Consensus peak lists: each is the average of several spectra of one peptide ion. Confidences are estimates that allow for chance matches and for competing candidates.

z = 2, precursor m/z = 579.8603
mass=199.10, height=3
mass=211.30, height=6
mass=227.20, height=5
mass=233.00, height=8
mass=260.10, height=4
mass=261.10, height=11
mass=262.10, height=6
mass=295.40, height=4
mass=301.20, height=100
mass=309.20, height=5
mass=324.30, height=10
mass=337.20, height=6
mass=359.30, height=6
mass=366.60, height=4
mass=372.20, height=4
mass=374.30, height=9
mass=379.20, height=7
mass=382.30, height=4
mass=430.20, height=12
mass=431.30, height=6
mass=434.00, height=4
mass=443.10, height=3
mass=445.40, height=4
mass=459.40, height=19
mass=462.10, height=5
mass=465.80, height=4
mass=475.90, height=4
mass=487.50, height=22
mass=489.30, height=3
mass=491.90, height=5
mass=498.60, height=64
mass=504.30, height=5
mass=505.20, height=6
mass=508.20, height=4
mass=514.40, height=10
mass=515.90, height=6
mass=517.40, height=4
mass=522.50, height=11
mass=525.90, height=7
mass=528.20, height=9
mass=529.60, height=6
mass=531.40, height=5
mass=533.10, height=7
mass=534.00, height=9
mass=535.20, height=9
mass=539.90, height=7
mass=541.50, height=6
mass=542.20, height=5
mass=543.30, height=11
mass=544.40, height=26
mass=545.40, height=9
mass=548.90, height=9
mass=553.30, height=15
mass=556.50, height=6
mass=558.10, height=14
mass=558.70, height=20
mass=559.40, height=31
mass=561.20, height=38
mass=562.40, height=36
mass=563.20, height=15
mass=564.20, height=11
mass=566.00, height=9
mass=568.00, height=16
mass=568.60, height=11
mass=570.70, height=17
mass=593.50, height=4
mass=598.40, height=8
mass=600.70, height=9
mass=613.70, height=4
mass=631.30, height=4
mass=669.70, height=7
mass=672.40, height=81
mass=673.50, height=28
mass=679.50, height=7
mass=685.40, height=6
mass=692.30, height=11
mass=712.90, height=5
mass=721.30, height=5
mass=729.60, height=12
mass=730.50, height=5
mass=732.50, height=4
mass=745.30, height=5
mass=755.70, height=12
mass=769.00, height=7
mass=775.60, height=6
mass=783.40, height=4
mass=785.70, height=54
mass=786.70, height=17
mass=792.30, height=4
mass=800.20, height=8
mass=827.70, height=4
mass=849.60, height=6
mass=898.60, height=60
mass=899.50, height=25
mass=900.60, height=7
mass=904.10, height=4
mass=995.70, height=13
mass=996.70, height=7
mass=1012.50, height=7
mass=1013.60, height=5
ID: YPLLLEAVLK
Posterior probability: 0.99
Could also be: nothing close
Mods: none | Molecular formula: C57H95N11O14 | Monoisotopic mass: 1157.7060 Da | Explained intensity: 38% | Bonds covered: 8 of 9 | Protein: Rho1 guanine nucleotide exchange factor 1 (rgf1, Q9Y7U6) | Location: 770-779
Assignments:
a2	233.00
y2	260.10
b2	261.10
y3	359.30
b3	374.30
y4	430.20
a4	459.40
b4	487.50
y9++	498.60
y5	559.40
y6	672.40
y6 isotope	673.50
b6	729.60
b6 isotope	730.50
y7	785.70
y7 isotope	786.70
y8	898.60
y9	995.70
y9 isotope	996.70

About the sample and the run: Biological source: Schizosaccharomyces pombe. Dissociation method: CID. Expect fragment mass errors of up to 0.5 m/z.